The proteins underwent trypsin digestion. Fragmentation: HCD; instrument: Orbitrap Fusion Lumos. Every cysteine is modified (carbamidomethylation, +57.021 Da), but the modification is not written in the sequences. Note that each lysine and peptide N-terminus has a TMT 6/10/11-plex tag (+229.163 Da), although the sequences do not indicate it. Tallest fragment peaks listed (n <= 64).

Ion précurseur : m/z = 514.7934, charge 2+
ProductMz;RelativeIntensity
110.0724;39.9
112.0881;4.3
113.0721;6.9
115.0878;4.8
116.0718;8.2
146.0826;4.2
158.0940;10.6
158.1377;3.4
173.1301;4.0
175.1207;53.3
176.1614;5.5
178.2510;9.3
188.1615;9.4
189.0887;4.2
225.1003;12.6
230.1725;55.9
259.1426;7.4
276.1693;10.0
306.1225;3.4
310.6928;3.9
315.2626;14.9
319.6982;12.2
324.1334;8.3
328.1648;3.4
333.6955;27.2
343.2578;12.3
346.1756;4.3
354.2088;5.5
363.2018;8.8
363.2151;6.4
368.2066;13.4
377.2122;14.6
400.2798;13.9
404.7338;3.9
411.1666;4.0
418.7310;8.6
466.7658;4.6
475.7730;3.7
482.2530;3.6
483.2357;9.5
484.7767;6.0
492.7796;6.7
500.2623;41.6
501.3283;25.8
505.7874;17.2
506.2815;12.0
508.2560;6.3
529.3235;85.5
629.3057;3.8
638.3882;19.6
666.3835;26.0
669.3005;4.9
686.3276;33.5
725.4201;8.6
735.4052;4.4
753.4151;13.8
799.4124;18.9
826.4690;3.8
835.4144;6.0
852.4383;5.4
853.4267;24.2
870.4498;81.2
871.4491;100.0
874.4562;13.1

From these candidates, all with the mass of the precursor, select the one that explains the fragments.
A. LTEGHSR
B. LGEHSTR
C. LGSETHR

The peptide is LGEHSTR (B).

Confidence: very high
Fragment assignments: 110.0724 -> imm(H) | 112.0881 -> imm(R-NH3) | 158.0940 -> y1-NH3 | 175.1207 -> y1 | 189.0887 -> int(ST) | 225.1003 -> int(HS) | 230.1725 -> cleaved tag | 259.1426 -> y2-NH3 | 276.1693 -> y2 | 306.1225 -> int(GEH-H2O) | 315.2626 -> a1 | 324.1334 -> int(GEH) | 333.6955 -> b4++ | 343.2578 -> b1 | 346.1756 -> y3-NH3 | 363.2018 -> y3 | 368.2066 -> b5-H2O++ | 377.2122 -> b5++ | 400.2798 -> b2 | 411.1666 -> int(GEHS) | 418.7310 -> b6-H2O++ | 482.2530 -> y4-H2O | 483.2357 -> y4-NH3 | 500.2623 -> y4 | 501.3283 -> a3 | 505.7874 -> precursor-H2O++ | 506.2815 -> precursor-NH3++ | 529.3235 -> b3 | 629.3057 -> y5 | 638.3882 -> a4 | 666.3835 -> b4 | 669.3005 -> y6-NH3 | 686.3276 -> y6 | 725.4201 -> a5 | 735.4052 -> b5-H2O | 753.4151 -> b5